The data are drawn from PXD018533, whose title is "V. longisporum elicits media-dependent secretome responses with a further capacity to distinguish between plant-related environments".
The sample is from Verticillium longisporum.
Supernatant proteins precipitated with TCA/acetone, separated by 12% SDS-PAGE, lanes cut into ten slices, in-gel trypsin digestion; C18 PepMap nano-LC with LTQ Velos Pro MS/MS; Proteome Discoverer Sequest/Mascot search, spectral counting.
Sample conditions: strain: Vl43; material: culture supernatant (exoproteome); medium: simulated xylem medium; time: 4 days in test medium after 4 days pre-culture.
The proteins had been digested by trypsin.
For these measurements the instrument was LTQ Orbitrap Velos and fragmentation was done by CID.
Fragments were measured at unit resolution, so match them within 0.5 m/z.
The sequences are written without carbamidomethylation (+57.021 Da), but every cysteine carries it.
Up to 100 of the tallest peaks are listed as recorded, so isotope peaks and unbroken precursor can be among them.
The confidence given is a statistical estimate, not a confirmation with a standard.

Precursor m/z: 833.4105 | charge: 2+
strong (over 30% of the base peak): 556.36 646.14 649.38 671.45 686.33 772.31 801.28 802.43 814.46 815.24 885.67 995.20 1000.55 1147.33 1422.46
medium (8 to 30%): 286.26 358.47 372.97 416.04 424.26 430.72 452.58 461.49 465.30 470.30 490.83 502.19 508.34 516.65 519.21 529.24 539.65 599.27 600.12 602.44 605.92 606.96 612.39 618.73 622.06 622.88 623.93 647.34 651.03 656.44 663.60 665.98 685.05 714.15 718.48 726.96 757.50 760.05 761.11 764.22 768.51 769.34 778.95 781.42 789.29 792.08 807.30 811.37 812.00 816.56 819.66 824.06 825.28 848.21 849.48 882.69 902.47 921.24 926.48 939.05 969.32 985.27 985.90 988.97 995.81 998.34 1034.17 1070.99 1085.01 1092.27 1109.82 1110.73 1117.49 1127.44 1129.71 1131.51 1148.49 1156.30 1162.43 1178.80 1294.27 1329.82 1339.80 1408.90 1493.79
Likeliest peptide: SGLNFFDLTDPTNPK
Match confidence: 99%
Chemical formula: C75H112N18O25 | Backbone bonds with an ion: 7 of 14 | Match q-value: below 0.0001 | Observed mass: 1664.806 Da | Order taken from the database: S1-F5, P11-N13, P14-K15
Fragment annotation: 1000.55: y9 | 556.36: y5 | 1147.33: y10 | 671.45: y6 | 649.38: b6-NH3 | 772.31: y7 | 885.67: y8 | 1422.46: b13 | 519.21: b5 | 781.42: b7 | 502.19: b5-NH3 | 764.22: b7-NH3 | 1148.49: y10 M+1